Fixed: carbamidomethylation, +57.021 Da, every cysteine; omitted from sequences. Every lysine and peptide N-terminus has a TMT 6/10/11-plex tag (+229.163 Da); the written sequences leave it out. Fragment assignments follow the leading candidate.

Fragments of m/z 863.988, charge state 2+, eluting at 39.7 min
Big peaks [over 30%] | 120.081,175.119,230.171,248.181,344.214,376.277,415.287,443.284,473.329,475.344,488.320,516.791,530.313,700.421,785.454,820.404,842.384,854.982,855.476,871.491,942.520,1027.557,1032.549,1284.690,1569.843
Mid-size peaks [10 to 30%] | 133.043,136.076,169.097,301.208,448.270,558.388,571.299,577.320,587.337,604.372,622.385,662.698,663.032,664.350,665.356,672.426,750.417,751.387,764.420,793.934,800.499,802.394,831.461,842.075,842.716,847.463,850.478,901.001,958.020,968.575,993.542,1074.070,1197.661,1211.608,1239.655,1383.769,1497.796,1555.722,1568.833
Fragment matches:
ion	m/z
y1	175.12
intact tag	230.17
b1	344.21
a2	415.29
b2	443.28
y4	488.32
b3	530.31
b4	587.34
a5	672.43
b5	700.42
y7	785.45
prec-H2O^2+	854.98
prec-NH3^2+	855.48
b7	871.49
b8	942.52
y10	1027.56
y12	1197.66
b11	1239.66
y13	1284.69
y14	1383.77
Top hit: NVSGIGNAPAELSLR 99%
Calculated mass: 1725.9576 Da | Share of listed intensity explained: 44% | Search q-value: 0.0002 | Protein match: GPRIN family member 3 (Gprin3, A0ABK0LZG4) | Taxon: Rattus norvegicus | Measured neutral mass: 1725.961 Da | Order taken from the database: G6-N7, P9-E11, L12-L14

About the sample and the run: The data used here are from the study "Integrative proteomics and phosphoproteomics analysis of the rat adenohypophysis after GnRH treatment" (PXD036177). The sample under study is from Rattus norvegicus. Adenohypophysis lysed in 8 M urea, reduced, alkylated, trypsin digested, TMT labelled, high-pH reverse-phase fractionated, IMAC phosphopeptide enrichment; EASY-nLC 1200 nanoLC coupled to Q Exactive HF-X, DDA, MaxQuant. Conditions of this sample: material: adenohypophysis; multiplexed conditions: negative control and GnRH (gonadorelin) treated. The digestion used trypsin. Fragmented using HCD.